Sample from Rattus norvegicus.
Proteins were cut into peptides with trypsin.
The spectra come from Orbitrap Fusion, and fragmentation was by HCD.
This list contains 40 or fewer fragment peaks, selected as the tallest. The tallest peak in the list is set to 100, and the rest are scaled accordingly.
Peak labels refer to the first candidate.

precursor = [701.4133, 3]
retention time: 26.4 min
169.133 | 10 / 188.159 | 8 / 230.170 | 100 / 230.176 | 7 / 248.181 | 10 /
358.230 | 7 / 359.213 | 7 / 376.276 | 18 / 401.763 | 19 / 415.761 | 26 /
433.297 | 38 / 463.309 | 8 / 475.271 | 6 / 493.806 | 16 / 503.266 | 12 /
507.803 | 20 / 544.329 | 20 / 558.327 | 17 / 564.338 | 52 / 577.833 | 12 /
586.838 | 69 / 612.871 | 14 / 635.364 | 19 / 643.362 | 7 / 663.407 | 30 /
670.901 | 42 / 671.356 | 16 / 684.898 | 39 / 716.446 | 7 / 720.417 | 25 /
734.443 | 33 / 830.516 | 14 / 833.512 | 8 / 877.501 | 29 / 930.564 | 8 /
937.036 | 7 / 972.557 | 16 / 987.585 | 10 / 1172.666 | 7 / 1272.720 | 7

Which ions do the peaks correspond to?
230.170 = whole tag, 586.838 = b7²⁺, 564.338 = y3, 684.898 = b9²⁺, 433.297 = y2, 734.443 = y5, 663.407 = y4, 415.761 = b3²⁺, 720.417 = b10²⁺, 507.803 = b5²⁺, 635.364 = b8²⁺, 376.276 = y1, 558.327 = b6²⁺, 830.516 = b3, 577.833 = b7-H2O²⁺, 987.585 = y8, 833.512 = y6, 930.564 = y7, 1272.720 = y11, 1172.666 = b7, 359.213 = y5-NH3²⁺

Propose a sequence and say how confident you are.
{"(+229.16)-NK(+229.16)EPSTGPVAVMGK(+229.16)": 0.99}

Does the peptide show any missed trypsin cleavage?
1 skipped, after K2.

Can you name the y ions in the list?
y1, y2, y3, y4, y5, y6, y7, y8 and y11.

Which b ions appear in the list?
b3, b5, b6, b7, b8, b9 and b10.

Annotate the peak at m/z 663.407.
At m/z 663.407: y4, corresponding to the last 4 residues (VMGK), charge 1+.